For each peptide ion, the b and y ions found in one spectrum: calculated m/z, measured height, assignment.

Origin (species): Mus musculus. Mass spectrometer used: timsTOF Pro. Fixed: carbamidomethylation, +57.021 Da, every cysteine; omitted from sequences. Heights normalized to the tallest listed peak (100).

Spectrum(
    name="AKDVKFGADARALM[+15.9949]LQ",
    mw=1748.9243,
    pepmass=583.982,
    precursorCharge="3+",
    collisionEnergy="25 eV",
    msms=[(345.203, 85, "b6²⁺"), (407.196, 27, "y3"), (542.330, 48, "b5"), (580.315, 99, "b11²⁺"), (668.856, 63, "y12²⁺"), (672.375, 77, "b13²⁺"), (718.390, 100, "y13²⁺"), (745.893, 57, "b14²⁺"), (802.435, 84, "b15²⁺"), (933.482, 80, "y8"), (1003.521, 35, "b10")]
)

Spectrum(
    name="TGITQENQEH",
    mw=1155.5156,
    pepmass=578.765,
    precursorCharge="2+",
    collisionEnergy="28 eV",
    msms=[(373.208, 51, "b4"), (413.178, 74, "y3"), (501.267, 100, "b5"), (527.221, 33, "y4"), (656.263, 86, "y5"), (784.322, 97, "y6"), (872.411, 78, "b8"), (885.370, 65, "y7"), (998.454, 25, "y8"), (1001.453, 79, "b9"), (1055.475, 42, "y9")]
)

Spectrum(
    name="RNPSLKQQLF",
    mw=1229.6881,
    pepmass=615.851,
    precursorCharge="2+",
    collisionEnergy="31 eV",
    msms=[(407.229, 45, "y3"), (455.236, 48, "b4"), (535.287, 28, "y4"), (568.320, 100, "b5"), (663.382, 37, "y5"), (696.415, 91, "b6"), (824.474, 59, "b7"), (952.532, 33, "b8"), (960.551, 35, "y8"), (1074.594, 19, "y9")]
)

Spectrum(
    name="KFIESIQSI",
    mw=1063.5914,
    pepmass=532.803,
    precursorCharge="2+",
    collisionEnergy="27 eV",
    msms=[(347.193, 22, "y3"), (389.255, 47, "b3"), (518.297, 37, "b4"), (547.309, 31, "y5"), (605.329, 65, "b5"), (676.351, 3, "y6"), (718.413, 70, "b6"), (789.435, 20, "y7"), (846.472, 100, "b7"), (933.504, 7, "b8")]
)

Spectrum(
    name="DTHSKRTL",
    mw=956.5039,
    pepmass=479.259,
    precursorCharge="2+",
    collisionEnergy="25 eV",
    msms=[(354.141, 76, "b3"), (389.251, 90, "y3"), (441.173, 68, "b4"), (517.346, 86, "y4"), (569.268, 25, "b5"), (604.378, 100, "y5"), (725.369, 37, "b6"), (741.437, 52, "y6")]
)

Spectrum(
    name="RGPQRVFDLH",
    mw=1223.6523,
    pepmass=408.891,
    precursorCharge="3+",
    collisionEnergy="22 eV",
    msms=[(298.175, 60, "b5²⁺"), (384.188, 16, "y3"), (393.716, 22, "y6²⁺"), (439.241, 24, "b4"), (457.746, 13, "y7²⁺"), (478.757, 100, "b8²⁺"), (506.272, 31, "y8²⁺"), (531.256, 28, "y4"), (534.783, 47, "y9²⁺"), (535.299, 63, "b9²⁺"), (630.325, 20, "y5"), (786.426, 23, "y6"), (841.479, 11, "b7"), (914.484, 19, "y7"), (956.506, 17, "b8")]
)

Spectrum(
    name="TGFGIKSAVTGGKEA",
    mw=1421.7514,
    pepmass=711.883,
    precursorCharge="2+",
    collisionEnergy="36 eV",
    msms=[(363.166, 97, "b4"), (461.235, 58, "y5"), (562.283, 63, "y6"), (604.345, 100, "b6"), (661.352, 80, "y7"), (762.414, 47, "b8"), (861.483, 56, "b9"), (947.516, 21, "y10"), (962.531, 47, "b10"), (1019.552, 36, "b11"), (1076.573, 11, "b12")]
)